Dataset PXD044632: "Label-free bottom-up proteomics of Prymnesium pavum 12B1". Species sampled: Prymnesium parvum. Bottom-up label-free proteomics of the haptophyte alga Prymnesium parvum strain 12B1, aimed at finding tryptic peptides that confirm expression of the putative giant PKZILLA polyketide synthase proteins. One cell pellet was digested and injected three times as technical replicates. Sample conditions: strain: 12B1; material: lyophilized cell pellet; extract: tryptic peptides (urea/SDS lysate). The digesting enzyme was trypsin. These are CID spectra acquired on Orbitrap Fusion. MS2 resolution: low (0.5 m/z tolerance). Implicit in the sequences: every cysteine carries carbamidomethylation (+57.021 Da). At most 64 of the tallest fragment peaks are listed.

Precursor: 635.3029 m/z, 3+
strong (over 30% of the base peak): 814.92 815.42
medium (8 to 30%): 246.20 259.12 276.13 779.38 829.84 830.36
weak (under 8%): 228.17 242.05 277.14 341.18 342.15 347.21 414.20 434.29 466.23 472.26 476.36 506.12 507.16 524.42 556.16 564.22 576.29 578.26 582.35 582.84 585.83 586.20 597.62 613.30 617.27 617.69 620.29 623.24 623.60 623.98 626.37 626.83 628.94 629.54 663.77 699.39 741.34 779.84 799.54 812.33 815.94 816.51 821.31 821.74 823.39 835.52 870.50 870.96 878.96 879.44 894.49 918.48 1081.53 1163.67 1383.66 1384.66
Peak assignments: 814.92 y13++, 276.13 b2, 246.20 y2, 829.84 b13++, 779.38 y12++, 259.12 b2-NH3, 347.21 b3, 582.35 y9++, 741.34 b6, 578.26 b5, 878.96 y14++, 629.54 p-H2O+++, 524.42 y4, 663.77 y10++, 823.39 y6, 699.39 y11++, 507.16 b4, 1081.53 b9, 1163.67 y9
Best match: FQACAYPDKWIYDVK (prob. 0.99)
Modifications: only the fixed ones | Formula: C90H126N20O24S | Precursor mass error: -5.6 ppm | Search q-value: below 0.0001 | Taxon: Prymnesium parvum | Neutral mass: 1902.887 Da | Order taken from the database: P7-K9, W10-I11, Y12-D13, V14-K15